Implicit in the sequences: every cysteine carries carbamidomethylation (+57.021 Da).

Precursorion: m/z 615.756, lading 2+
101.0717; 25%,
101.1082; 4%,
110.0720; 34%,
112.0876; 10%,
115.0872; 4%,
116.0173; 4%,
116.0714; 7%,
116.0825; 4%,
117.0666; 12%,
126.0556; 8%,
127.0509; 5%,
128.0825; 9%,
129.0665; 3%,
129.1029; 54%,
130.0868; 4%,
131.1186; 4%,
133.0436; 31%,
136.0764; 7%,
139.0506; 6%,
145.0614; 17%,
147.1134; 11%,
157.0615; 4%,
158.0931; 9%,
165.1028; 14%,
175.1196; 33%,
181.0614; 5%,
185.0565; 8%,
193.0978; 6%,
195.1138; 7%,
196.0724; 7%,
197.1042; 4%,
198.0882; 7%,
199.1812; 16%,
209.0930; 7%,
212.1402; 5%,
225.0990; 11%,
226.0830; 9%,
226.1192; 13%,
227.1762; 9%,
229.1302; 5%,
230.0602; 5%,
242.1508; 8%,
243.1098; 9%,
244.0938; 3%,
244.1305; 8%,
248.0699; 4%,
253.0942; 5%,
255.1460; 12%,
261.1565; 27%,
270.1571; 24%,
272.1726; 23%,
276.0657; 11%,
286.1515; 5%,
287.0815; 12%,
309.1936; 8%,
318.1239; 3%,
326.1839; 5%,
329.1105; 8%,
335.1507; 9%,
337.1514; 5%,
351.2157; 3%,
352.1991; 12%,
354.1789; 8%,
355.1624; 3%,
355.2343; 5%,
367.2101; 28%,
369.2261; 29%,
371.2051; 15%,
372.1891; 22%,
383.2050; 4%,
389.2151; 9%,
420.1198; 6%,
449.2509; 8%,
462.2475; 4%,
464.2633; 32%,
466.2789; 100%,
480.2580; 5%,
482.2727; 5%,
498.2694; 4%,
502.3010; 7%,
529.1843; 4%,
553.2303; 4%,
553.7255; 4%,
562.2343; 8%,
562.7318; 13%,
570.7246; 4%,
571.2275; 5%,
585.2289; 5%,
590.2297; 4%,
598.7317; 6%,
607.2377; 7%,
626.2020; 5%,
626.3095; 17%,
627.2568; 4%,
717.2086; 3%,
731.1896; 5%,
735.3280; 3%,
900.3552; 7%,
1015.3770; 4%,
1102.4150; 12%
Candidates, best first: {"KSDSGEYECR": "highly likely"}
PTMs: only the fixed ones
Molecular formula: C48H75N15O21S
Theoretical neutral mass: 1229.4983 Da
Matched intensity: 13%
Backbone bonds with an ion: 6 of 9
Protein match: UNC-52/Perlecan, putative (Bm8494, A0A4E9FES7)
Residues: 2232-2241
Organism: Brugia malayi
Measured neutral mass: 1229.497 Da
What each peak is: 175.1196 y1, 335.1507 y2, 627.2568 y4, 900.3552 y7, 1015.3770 y8, 1102.4150 y9, 158.0931 y1-NH3, 318.1239 y2-NH3, 101.1082 a1, 112.0876 R-NH3 immonium, 133.0436 C(cam) immonium, 136.0764 Y immonium

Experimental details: Source organism: Brugia malayi. Sample details: material: whole worms; time: adult male; treatment: PNGase F deglycosylation in 18O water; extract: total tryptic peptides (no enrichment). enzyme=trypsin. MS instrument: Q Exactive.